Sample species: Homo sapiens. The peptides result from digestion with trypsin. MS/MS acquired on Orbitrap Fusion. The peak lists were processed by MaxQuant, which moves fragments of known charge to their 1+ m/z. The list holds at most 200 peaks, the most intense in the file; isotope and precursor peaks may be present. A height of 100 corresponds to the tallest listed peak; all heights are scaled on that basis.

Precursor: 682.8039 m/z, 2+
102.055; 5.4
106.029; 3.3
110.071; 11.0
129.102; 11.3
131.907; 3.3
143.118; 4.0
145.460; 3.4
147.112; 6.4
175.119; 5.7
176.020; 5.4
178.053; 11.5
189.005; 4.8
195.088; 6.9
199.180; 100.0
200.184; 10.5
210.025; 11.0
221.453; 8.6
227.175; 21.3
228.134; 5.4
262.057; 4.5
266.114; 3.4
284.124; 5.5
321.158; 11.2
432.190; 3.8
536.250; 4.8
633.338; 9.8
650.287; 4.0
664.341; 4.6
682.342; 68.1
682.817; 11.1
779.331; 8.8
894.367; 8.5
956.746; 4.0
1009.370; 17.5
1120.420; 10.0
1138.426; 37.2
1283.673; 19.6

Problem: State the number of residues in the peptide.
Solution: The peptide has 11 residues.

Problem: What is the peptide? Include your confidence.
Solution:
#1 LIEDDENSQC(pam)K 0.90

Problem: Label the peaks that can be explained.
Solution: 147.11 = y1; 321.16 = y2; 536.25 = y4; 650.29 = y5; 779.33 = y6; 894.37 = y7; 1009.37 = y8; 1138.43 = y9; 227.18 = b2; 129.10 = y1-H2O; 432.19 = y3-NH3; 1120.42 = y9-H2O; 199.18 = a2; 102.06 = imm. E; 200.18 = a2 iso1

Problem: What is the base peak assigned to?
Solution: At m/z 199.180: a2, corresponding to the first 2 residues (LI), charge 1+, minus CO.

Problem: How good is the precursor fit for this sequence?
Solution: By calculation the m/z is 682.8036, which means an error of +0.5 ppm.

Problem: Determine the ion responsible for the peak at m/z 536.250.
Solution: m/z 536.250 = y4; the last 4 residues (SQCK), charge 1+.